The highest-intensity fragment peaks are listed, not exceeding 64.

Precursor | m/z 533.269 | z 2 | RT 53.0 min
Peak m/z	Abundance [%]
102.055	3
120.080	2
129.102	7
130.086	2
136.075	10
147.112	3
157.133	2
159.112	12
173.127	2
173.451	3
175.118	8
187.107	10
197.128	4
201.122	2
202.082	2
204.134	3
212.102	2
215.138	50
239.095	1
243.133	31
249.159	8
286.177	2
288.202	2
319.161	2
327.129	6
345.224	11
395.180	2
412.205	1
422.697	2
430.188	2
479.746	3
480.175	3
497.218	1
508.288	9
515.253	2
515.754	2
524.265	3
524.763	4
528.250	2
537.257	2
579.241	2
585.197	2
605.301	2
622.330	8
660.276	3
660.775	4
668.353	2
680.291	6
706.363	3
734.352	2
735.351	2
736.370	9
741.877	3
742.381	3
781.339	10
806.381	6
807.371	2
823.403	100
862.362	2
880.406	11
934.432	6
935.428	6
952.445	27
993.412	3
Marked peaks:
m/z 175.118: y1 +R
m/z 288.202: y2 +I
m/z 345.224: y3 +G
m/z 508.288: y4 +Y
m/z 622.330: y5 +N
m/z 736.370: y6 +N
m/z 823.403: y7 +S
m/z 412.205: y7++
m/z 952.445: y8 +E
m/z 243.133: b2 +IE
m/z 605.301: y5-NH3
m/z 806.381: y7-NH3
m/z 934.432: y8-H2O
m/z 215.138: a2
m/z 524.265: precursor-H2O++
m/z 202.082: internal SN
m/z 102.055: imm. E
m/z 136.075: imm. Y
m/z 524.763: precursor-H2O++ isotope
m/z 935.428: y8-H2O isotope
Putative peptide: IESNNYGIR
Estimated probability: 0.99
Next best: none in contention
Monoisotopic mass: 1064.5251 Da | Bonds covered: 8 of 8 | Protein match: Protein translocase subunit SecA (secA, C0CVC8) | Residues: 605-613 | Species: [Clostridium] asparagiforme | Neutral mass: 1064.523 Da

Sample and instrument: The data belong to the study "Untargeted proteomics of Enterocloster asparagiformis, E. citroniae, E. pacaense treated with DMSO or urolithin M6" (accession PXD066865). The sample: material: cell lysate; treatment: vehicle (DMSO); time: 4 h. The protein sample was treated with trypsin for digestion. Measured on Orbitrap Fusion.